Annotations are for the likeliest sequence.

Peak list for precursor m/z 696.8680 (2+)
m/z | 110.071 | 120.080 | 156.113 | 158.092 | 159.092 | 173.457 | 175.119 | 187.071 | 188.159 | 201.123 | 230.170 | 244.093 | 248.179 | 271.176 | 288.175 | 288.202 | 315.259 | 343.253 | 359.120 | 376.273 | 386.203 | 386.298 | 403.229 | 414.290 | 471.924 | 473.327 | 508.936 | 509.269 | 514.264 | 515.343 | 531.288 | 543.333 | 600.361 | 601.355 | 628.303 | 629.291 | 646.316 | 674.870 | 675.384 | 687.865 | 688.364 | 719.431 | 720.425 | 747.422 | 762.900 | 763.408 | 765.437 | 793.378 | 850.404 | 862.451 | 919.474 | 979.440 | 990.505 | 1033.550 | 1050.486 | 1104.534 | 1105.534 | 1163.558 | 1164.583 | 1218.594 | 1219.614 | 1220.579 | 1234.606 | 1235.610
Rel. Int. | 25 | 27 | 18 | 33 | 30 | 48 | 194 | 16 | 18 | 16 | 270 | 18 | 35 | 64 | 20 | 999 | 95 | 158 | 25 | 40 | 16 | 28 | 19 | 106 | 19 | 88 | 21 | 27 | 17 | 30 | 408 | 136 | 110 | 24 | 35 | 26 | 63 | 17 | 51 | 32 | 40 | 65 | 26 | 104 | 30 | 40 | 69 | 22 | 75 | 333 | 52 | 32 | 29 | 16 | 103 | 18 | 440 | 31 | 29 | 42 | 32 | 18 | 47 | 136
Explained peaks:
y(1) +R 175.119
y(2) +L 288.202
y(3) +D 403.229
y(5) +GA 531.288
y(6) +N[Deamidated] 646.316
y(7) +F 793.378
y(8) +G 850.404
y(9) +E 979.440
y(10) +A 1050.486
b(1) +[TMT6plex]-L 343.253
b(2) +A 414.290
b(3) +E 543.333
b(5) +GF 747.422
b(6) +N[Deamidated] 862.451
b(7) +G 919.474
b(8) +A 990.505
b(9) +D 1105.534
y(1)-NH3 158.092
y(2)-NH3 271.176
y(3)-NH3 386.203
y(5)-NH3 514.264
y(6)-H2O 628.303
y(6)-NH3 629.291
a(1) 315.259
a(2) 386.298
a(3) 515.343
a(5) 719.431
precursor-H2O 2+ 687.865
int. EG 187.071
int. N[Deamidated]GA 244.093
int. N[Deamidated]GAD 359.120
imm(F) 120.080
whole tag 230.170
precursor-H2O 2+ isotope 688.364
Assignment: [TMT6plex]-LAEGFN[Deamidated]GADLR [almost certain, 99%]
Mods: a TMT 6/10/11-plex tag on the N-terminus and deamidation on N6; Elemental formula: C58[13C]4H98N15[15N]O20; Calculated monoisotopic mass: 1391.7248 Da; Explained intensity: 78%; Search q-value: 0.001; Precursor neutral mass: 1391.721 Da; Stretches of unproven order: none

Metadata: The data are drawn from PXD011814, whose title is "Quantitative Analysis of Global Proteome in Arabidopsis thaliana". The sample was taken from Arabidopsis thaliana. Recorded for this sample: material: seedling. Enzymatic digestion was performed using trypsin. Setup: Q Exactive, HCD.